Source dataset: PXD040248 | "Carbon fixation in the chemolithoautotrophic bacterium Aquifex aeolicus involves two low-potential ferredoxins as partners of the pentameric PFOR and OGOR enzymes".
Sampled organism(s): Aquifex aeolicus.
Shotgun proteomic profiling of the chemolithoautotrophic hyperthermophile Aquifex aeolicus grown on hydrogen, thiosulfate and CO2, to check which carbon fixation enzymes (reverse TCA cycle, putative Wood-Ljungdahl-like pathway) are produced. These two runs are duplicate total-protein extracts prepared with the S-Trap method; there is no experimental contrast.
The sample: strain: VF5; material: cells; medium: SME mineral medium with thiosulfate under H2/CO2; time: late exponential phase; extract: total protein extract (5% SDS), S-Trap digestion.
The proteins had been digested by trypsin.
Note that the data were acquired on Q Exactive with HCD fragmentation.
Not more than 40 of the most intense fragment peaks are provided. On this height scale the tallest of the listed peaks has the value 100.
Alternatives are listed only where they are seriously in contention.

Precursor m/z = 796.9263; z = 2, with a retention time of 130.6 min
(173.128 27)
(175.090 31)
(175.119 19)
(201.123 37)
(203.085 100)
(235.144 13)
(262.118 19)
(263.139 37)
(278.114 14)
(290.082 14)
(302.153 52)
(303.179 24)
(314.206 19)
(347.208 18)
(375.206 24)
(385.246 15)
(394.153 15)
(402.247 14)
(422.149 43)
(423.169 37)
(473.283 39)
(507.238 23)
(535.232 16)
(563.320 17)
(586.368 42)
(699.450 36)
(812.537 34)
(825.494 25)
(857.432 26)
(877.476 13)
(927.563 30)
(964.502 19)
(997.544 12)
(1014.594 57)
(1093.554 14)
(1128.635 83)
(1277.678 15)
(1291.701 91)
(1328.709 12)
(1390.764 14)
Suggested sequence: MAVYNSDLLIAVGAR
Confidence: firm
Mods: none | Theoretical neutral mass: 1591.8392 Da | Share of listed intensity explained: 61% | Cleavages seen: 12 of 14 | Protein's organism: Aquifex aeolicus | Observed mass: 1591.838 Da | Residues whose order the peaks leave open: M1-A2, G13-A14
Matched peaks:
175.090 a2
175.119 y1
203.085 b2
235.144 int VY-CO
263.139 int VY
278.114 int YN
302.153 b3
303.179 y3
402.247 y4
473.283 y5
586.368 y6
699.450 y7
812.537 y8
927.563 y9
1014.594 y10
1128.635 y11
1291.701 y12
1390.764 y13